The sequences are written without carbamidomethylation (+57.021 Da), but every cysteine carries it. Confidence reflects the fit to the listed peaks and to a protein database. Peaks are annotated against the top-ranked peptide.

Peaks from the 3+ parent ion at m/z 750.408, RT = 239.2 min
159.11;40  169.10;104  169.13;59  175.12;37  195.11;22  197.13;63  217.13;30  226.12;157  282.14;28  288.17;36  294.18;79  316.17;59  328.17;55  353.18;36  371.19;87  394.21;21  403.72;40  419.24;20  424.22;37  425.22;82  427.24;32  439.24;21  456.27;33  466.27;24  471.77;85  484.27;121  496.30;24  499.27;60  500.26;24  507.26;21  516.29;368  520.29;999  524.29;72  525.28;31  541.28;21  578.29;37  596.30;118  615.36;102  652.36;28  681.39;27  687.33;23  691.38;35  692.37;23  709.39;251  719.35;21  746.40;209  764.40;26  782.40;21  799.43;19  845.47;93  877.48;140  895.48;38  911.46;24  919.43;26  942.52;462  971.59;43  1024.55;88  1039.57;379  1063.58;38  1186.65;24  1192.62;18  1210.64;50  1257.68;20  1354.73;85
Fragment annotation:
- 159.11: a2
- 169.10: b2-H2O
- 169.13: internal VP-CO
- 175.12: y1
- 195.11: internal PP
- 197.13: internal VP
- 226.12: internal PQ
- 294.18: internal PPV
- 316.17: internal PAF
- 328.17: internal PVM
- 371.19: internal PTTA
- 394.21: b4-H2O
- 419.24: y3
- 424.22: internal PQPT
- 425.22: internal PPVM
- 427.24: internal PVMV
- 471.77: y8²⁺
- 484.27: internal PTTAI
- 499.27: y4-NH3
- 516.29: y4
- 520.29: y9²⁺
- 524.29: internal PPVMV
- 596.30: internal PQPTTA
- 615.36: y5
- 746.40: y6
- 764.40: b8-H2O
- 782.40: b8
- 845.47: y7
- 877.48: b9-H2O
- 895.48: b9
- 942.52: y8
- 1039.57: y9
- 1063.58: b11
- 1186.65: y10
- 1192.62: b12-H2O
- 1210.64: b12
- 1257.68: y11
- 1354.73: y12
Potential peptides:
* SVPQPTTAIPAFPPVMVPPFR: 0.99
Chemical formula: C107H165N25O26S; Intensity explained: 82%; Bonds covered: 12 of 20; Source protein: Transcription elongation regulator 1 (TCERG1, O14776); Organism: Homo sapiens; Residues the ladder does not order: S1-A8, P19-F20

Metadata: The sample was prepared from Homo sapiens. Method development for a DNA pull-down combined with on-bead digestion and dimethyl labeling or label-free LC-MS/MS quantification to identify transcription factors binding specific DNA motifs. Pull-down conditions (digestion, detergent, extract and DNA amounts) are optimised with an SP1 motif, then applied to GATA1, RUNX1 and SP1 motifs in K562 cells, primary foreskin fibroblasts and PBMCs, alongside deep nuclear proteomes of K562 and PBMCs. Conditions of this sample: strain: K562; treatment: none (nuclear proteome); extract: nuclear extract, FASP digest; method: label-free, SAX fractionation; fraction: SAX pH 8. Fragmentation used: HCD.